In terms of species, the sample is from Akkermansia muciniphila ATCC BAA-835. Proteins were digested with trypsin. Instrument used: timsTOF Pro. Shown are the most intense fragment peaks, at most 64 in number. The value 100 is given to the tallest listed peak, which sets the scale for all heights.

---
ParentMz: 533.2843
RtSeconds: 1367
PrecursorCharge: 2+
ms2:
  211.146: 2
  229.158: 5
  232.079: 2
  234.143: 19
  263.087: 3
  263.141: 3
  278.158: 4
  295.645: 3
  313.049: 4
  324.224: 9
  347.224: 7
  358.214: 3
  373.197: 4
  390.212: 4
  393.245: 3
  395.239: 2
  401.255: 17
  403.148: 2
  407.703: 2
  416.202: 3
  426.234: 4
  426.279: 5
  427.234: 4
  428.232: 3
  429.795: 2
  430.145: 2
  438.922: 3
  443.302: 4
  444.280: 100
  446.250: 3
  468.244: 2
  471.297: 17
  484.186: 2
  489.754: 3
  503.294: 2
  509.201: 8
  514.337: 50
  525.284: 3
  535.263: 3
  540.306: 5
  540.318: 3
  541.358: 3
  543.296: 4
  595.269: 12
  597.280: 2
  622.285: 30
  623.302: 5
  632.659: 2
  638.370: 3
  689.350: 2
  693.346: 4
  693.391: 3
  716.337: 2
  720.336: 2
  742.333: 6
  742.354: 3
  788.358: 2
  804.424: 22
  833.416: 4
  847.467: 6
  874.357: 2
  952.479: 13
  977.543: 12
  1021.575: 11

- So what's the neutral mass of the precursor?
  Taking the proton mass 1.00728 off the m/z and then multiplying by 2 gives 1064.554 Da.

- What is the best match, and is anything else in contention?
  LPIFC[+47.9847]PLSK (prob. 90%)

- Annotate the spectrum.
  444.280 [y4]; 622.285 [b5]; 234.143 [y2]; 471.297 [b4]; 952.479 [y8]; 595.269 [y5]; 324.224 [b3]; 509.201 [internal PIFC[+47.9847]]; 347.224 [y3]; 426.279 [y4-H2O]; 443.302 [a4]; 742.354 [y6]; 211.146 [b2]

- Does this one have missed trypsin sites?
  None.

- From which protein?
  ATP-dependent Clp protease ATP-binding subunit ClpX (clpX, B2UQZ1), residues 349 to 357.

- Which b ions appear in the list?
  b2, b3, b4 and b5.